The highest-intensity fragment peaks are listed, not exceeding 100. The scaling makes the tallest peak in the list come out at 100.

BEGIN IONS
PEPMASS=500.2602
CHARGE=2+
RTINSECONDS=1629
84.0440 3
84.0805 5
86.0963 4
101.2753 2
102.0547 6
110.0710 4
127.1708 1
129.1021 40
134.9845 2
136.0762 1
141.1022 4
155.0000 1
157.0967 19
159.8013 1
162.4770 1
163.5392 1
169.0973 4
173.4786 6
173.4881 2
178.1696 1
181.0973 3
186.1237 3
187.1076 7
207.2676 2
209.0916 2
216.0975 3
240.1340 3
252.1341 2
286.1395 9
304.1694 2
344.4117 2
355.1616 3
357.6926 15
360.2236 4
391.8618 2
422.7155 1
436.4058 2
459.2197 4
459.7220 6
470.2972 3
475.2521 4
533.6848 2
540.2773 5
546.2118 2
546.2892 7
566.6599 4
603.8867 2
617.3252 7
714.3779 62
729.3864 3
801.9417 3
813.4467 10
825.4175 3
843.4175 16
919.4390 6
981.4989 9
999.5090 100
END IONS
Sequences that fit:
- GVEPAADGKGV (prob. 99%)
Modified residues: none; Formula: C42H70N12O16; Precursor error: +2.6 ppm; Explained intensity: 75%; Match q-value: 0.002; Source protein: Large ribosomal subunit protein eL28 (RPL28, P46779); Protein positions: 50-60; Order taken from the database: G1-V2, G8-K9, G10-V11
Assigned peaks:
precursor	999.51
y8	714.38
a2	129.10
b2	157.10
y9	843.42
y8++	357.69
b3	286.14
y6	546.29
y7	617.33
imm. E	102.05
int(PAADGK)	540.28
imm. K-NH3	84.08
int(PA-CO)	141.10
y4	360.22
y5	475.25
int(PA)	169.10
int(GK)	186.12
imm. E-H2O	84.04
int(PAA)	240.13
b9	825.42
int(PAAD)	355.16

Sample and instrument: Source organism: Homo sapiens. The sample: run type: fraction series; strain: SK-N-MC expressing HLA-A*02:01; material: cells; health: Ewing sarcoma; treatment: untreated; extract: HLA class I peptides (bb7.2 immunoprecipitation); fraction: 9. The peptides were analyzed without enzymatic digestion. Mass spectrometer: Orbitrap Fusion.